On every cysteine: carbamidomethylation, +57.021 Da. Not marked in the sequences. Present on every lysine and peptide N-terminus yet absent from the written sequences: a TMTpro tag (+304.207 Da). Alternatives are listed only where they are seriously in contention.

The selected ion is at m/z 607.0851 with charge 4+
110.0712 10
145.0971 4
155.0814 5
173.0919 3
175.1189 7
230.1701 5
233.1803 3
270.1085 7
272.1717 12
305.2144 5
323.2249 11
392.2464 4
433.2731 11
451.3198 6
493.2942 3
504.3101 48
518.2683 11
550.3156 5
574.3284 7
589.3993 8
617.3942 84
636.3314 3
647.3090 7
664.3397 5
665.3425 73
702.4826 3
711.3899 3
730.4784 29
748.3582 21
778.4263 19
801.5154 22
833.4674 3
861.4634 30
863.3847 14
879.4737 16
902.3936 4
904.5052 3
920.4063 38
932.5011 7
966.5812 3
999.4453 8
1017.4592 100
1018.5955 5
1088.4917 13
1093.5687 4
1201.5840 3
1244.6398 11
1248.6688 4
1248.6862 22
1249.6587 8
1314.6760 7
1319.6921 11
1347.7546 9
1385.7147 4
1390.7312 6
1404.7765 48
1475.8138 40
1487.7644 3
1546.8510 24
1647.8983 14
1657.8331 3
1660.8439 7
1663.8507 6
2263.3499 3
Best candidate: STGDITAAGVTEANKEPR
Reliability: near certain
PTMs: only the fixed ones; Calculated mass: 2424.3106 Da; Mass error: +0.3 ppm; Explained intensity: 38%; Measured neutral mass: 2424.311 Da
Fragment matches: {"b4": 665.34, "y10": 1404.78, "y11": 1475.81, "b6-18": 861.46, "y12": 1546.85, "y8": 1248.69, "b5": 778.43, "b6": 879.47, "y13": 1647.90, "y2": 272.17, "y9": 1347.75, "y7^2": 574.33, "y1": 175.12, "b7-18": 932.50, "b3": 550.32, "y6": 1018.60, "tag ion": 305.21, "b1": 392.25, "b2": 493.29}

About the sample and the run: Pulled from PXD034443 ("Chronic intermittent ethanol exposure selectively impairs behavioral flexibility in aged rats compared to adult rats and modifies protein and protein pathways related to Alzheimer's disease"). The sample analysed here came from Rattus norvegicus. Conditions of this sample: material: hippocampus; time: young adult (8 weeks old at start); tmt mix: ethanol gavage and water gavage rats; fraction: 20. The proteins were cleaved with trypsin. Instrument = Q Exactive HF.